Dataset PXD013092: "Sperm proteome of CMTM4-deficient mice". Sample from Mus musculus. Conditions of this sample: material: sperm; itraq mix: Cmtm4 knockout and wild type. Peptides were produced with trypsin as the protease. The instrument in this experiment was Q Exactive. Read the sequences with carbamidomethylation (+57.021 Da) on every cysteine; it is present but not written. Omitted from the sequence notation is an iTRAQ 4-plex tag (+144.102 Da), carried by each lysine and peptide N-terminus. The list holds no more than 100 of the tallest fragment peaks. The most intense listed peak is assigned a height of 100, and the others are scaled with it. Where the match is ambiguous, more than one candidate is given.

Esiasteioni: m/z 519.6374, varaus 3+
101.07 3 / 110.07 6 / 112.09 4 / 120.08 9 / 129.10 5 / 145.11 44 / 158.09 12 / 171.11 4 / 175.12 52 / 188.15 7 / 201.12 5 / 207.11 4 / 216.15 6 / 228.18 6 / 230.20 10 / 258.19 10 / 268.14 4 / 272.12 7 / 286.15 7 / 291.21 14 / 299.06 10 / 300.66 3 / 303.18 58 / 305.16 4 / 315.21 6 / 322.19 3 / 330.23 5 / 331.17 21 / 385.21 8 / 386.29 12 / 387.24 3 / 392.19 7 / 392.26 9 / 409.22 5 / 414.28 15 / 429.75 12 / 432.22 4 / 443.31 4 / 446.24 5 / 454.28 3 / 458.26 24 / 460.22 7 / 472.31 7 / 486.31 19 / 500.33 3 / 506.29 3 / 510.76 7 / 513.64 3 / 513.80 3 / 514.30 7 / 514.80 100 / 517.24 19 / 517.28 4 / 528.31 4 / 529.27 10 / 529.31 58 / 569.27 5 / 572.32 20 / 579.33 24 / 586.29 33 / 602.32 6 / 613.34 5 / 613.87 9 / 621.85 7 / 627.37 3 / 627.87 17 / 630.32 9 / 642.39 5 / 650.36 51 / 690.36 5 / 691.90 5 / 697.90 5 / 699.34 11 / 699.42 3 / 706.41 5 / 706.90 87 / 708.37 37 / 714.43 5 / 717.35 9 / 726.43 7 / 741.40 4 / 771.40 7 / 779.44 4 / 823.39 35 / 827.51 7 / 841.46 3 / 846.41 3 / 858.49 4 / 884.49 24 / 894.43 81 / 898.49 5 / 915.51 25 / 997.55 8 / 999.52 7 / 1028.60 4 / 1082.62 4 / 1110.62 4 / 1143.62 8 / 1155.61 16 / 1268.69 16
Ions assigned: 175.12 [y1 +R]; 303.18 [y2 +Q]; 432.22 [y3 +E]; 529.27 [y4 +P]; 586.29 [y5 +G]; 858.49 [y6 +K]; 429.75 [y6++]; 915.51 [y7 +G]; 458.26 [y7++]; 1028.60 [y8 +I]; 514.80 [y8++]; 1143.62 [y9 +D]; 572.32 [y9++]; 621.85 [y10++ +V]; 650.36 [y11++ +G]; 258.19 [b1 +L]; 315.21 [b2 +G]; 414.28 [b3 +V]; 529.31 [b4 +D]; 642.39 [b5 +I]; 699.42 [b6 +G]; 486.31 [b7++ +K]; 627.87 [b10++ +GPE]; 691.90 [b11++ +Q]; 158.09 [y1-NH3]; 286.15 [y2-NH3]; 569.27 [y5-NH3]; 841.46 [y6-NH3]; 898.49 [y7-NH3]; 506.29 [y8-NH3++]; 613.34 [y10-NH3++]; 230.20 [a1]; 386.29 [a3]; 513.64 [precursor-H2O+++]; 171.11 [int IG]; 272.12 [int GVD]; 330.23 [int GK]; 385.21 [int GVDI]; 387.24 [int GKG]; 443.31 [int IGK]; 101.07 [immonium Q]; 112.09 [immonium R-NH3]; 145.11 [tag ion]
Assignment: LGVDIGKGPEQR
Confidence: secure
Close rivals: none in contention
Mods: only the fixed ones
Formula: C62[13C]6H117N19[15N]2O20
Monoisotopic mass: 1555.8926 Da
Precursor error: -1.4 ppm
Explained intensity: 52%
Cleavages seen: 11 of 11
Taxon: Mus musculus